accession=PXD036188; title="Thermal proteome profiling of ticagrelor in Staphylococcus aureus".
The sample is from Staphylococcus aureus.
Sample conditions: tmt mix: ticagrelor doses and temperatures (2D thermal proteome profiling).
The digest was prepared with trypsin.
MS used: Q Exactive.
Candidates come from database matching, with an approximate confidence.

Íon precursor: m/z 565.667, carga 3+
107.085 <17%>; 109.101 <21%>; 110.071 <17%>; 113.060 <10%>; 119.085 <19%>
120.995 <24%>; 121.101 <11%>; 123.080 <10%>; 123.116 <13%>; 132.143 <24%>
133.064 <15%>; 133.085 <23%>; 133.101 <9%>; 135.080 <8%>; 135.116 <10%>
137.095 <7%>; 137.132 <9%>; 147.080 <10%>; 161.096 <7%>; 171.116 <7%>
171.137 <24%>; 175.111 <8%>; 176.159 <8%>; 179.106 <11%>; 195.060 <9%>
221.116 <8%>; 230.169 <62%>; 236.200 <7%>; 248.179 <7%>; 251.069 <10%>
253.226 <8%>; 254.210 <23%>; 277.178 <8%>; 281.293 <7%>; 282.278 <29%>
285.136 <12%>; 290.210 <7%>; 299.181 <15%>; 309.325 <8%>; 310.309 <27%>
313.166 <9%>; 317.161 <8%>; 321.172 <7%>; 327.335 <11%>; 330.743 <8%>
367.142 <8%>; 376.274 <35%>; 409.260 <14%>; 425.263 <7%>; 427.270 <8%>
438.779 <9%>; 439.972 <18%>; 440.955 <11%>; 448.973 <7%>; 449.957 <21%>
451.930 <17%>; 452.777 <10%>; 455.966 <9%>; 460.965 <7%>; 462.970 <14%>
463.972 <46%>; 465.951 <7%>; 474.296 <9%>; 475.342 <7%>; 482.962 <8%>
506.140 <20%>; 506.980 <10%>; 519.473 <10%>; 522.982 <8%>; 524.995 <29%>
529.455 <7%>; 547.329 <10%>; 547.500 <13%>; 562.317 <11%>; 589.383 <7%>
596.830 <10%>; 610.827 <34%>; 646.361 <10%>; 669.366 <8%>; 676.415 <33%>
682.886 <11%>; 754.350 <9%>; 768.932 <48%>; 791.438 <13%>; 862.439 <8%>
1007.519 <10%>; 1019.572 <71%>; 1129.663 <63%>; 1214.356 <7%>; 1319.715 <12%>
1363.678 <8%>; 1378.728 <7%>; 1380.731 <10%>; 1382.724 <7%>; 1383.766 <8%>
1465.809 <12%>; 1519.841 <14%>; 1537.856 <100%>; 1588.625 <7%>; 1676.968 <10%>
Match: [TMT6plex]-TK[TMT6plex]SEDSNVK[TMT6plex]
Chance of being right: 0.99
Lower-ranked matches: nothing close
Monoisotopic mass: 1693.9819 Da; Share of listed intensity explained: 20%
Peaks accounted for:
1019.57  b5
230.17  cleaved tag
376.27  y1
610.83  b7 2+
676.42  y4
791.44  y5
1319.72  b8
682.89  y8 2+
1007.52  y7
452.78  b4 2+
589.38  y3
475.34  y2